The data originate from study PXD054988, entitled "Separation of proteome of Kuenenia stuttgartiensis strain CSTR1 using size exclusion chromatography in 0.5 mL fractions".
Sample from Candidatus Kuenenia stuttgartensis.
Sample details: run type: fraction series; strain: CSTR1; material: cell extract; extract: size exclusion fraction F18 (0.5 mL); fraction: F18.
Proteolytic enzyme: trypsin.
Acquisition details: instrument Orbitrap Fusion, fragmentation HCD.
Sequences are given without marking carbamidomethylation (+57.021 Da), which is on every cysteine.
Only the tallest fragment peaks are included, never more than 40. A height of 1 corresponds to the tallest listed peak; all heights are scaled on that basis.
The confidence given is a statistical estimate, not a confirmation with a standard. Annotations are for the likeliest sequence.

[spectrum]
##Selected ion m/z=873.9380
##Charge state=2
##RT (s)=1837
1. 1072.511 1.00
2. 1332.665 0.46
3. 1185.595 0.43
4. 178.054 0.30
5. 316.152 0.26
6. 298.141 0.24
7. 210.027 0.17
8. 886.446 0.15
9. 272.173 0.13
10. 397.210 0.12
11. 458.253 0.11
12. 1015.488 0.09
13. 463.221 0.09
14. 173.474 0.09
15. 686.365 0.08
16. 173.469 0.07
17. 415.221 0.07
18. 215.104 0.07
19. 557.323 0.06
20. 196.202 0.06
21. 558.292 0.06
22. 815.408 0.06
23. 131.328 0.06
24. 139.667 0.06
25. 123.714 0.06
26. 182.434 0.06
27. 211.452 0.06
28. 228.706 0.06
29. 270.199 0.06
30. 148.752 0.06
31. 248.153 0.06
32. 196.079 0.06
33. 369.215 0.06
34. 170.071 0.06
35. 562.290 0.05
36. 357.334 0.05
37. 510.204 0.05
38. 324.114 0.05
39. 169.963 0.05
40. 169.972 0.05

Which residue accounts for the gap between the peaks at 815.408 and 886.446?
The difference is 71.038, which corresponds to alanine (A), residue mass 71.037.

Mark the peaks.
y2+ 272.173 | y3+ 458.253 | y4+ 557.323 | y5+ 686.365 | y6+ 815.408 | y7+ 886.446 | y8+ 1015.488 | y9+ 1072.511 | y10+ 1185.595 | y11+ 1332.665 | b2+ 215.104 | b3+ 316.152 | b4+ 415.221 | b5+ 562.290 | b3-H2O+ 298.141 | b4-H2O+ 397.210 | int(DTVF) 463.221

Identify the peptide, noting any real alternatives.
1. VDTVFIGEAEEVWPR (confident, 99%)

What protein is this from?
Putative bacteriochlorophyllide d C-12(1)-methyltransferase (KsCSTR_20980, Q1Q2X1, Kuenenia stuttgartiensis), residues 112 to 126.

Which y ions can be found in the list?
y2, y3, y4, y5, y6, y7, y8, y9, y10 and y11.

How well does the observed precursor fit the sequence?
Against the calculated m/z of 873.9385, the error is -0.6 ppm.